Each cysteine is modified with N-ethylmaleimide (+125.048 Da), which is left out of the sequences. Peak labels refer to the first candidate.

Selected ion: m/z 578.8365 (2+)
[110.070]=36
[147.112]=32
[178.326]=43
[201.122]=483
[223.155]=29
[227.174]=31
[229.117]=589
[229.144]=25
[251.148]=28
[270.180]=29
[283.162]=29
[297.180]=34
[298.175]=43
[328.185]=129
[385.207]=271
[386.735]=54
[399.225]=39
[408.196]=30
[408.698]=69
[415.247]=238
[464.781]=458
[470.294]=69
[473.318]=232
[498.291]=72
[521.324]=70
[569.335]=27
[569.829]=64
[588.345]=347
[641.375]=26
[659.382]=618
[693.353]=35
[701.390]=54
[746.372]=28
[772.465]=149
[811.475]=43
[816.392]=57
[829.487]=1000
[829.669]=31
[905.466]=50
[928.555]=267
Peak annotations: 147.112 -> y1; 201.122 -> a2; 229.117 -> b2; 270.180 -> int(LVG); 328.185 -> b3; 385.207 -> b4; 386.735 -> y7^2; 415.247 -> y8^2; 464.781 -> y9^2; 470.294 -> a5; 473.318 -> y4; 498.291 -> b5; 521.324 -> y10^2; 569.829 -> precursor-H2O^2; 588.345 -> y5; 641.375 -> y6-H2O; 659.382 -> y6; 772.465 -> y7; 811.475 -> y8-H2O; 829.487 -> y8; 928.555 -> y9
Top candidate: DLVGLADGLRK
Match probability: 0.99
Theoretical neutral mass: 1155.6612 Da; Precursor error: -2.4 ppm; Backbone bonds with an ion: 8 of 10; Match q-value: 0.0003; Precursor neutral mass: 1155.658 Da; Order taken from the database: G8-R10

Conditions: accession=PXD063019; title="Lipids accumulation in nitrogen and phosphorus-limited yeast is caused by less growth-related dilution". The study's record names Yarrowia lipolytica and Rhodotorula toruloides. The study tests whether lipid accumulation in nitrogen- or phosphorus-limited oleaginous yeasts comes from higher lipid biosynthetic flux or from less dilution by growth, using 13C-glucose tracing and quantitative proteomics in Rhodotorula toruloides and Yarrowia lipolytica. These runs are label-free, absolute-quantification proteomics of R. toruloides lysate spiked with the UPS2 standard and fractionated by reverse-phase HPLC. Recorded for this sample: strain: IFO0880; material: cells; method: label-free data-dependent acquisition, Orbitrap Fusion Lumos. The enzyme used for digestion was trypsin. Tandem mass spectra were obtained by HCD.